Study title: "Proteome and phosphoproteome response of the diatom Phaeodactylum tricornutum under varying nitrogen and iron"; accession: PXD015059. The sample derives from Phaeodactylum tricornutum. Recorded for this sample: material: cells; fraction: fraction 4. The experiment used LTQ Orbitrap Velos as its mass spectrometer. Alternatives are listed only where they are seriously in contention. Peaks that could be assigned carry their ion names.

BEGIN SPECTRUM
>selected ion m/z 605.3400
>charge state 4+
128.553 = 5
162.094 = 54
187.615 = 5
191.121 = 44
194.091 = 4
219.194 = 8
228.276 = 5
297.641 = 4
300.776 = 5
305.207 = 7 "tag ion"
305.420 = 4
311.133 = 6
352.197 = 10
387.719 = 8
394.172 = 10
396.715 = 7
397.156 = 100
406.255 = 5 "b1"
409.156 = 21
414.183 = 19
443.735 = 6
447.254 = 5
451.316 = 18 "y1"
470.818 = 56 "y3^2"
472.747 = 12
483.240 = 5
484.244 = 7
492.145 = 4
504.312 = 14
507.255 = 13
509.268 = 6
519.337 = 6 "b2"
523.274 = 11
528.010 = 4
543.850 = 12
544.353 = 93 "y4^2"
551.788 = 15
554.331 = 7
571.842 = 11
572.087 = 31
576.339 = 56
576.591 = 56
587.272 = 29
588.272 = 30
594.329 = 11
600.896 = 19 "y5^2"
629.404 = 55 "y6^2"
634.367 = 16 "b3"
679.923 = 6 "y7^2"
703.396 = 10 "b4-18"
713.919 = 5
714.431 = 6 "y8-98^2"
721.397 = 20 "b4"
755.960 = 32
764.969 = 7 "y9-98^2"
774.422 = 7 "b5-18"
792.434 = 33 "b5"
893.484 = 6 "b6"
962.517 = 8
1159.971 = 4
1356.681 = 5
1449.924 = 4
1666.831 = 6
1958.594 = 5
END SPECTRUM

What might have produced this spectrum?
(+304.21)-TLDSATS(+79.97)TGIFGK(+304.21)K(+304.21)
Conf.: 0.90
Other contenders: (+304.21)-TLDSATST(+79.97)GIFGK(+304.21)K(+304.21) (0.05)

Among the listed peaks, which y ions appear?
y1, y3, y4, y5, y6 and y7.